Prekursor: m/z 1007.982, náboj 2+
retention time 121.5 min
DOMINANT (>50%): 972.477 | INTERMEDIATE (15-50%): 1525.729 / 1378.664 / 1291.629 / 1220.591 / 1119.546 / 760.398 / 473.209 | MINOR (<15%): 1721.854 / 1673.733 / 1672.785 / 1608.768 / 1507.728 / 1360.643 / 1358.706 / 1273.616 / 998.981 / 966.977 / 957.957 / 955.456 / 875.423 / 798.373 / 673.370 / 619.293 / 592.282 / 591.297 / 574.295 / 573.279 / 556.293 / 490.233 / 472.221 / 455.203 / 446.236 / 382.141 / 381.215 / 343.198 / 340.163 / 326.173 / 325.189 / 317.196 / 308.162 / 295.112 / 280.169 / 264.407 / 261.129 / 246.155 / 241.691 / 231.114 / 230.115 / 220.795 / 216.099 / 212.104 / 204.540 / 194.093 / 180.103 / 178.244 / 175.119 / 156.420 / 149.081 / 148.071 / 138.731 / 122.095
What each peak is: y1 at 175.119; b2-H2O at 212.104; b2 at 230.115; y2 at 246.155; internal-LM[+15.9949] at 261.129; internal-M[+15.9949]F at 295.112; y3 at 317.196; b3-H2O at 325.189; b3-NH3 at 326.173; b3 at 343.198; internal-M[+15.9949]FS at 382.141; y4 at 446.236; b4-H2O at 472.221; b4-NH3 at 473.209; b4 at 490.233; y5 at 574.295; b5-H2O at 619.293; y6 at 673.370; y7 at 760.398; y8 at 875.423; y9-NH3 at 955.456; y9 at 972.477; precursor-H2O 2+ at 998.981; y10 at 1119.546; y11 at 1220.591; y12-H2O at 1273.616; y12 at 1291.629; y13-H2O at 1360.643; y13 at 1378.664; y14-H2O at 1507.728; y14 at 1525.729; y15-CH4SO at 1608.768; y16-CH4SO at 1721.854
Best match: QTLM[+15.9949]FSATFPDSVQEAAR (confidence 99%)
Mods: oxidation on M4
Matched intensity: 82%
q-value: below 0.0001
Precursor neutral mass: 2013.949 Da

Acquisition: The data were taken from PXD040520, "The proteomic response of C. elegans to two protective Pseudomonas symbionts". Organism(s): Caenorhabditis elegans. The study asks how two protective Pseudomonas isolates from the natural C. elegans microbiota change the host proteome. Wild-type worms were raised on peptone-free medium plates with lawns of P. lurida MYb11, P. fluorescens MYb115 or the control E. coli OP50, and were harvested as young adults, with four biological replicates per diet. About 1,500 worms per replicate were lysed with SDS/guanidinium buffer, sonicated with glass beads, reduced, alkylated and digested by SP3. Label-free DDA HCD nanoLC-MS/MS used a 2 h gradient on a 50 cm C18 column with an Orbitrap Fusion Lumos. Sample details: material: whole body; genotype: wild type; treatment: Pseudomonas lurida MYb11; time: 12 h post L4 (young adult); medium: peptone-free medium plates. Proteins were subjected to digestion with trypsin. Instrument: Orbitrap Fusion Lumos; fragmentation: HCD.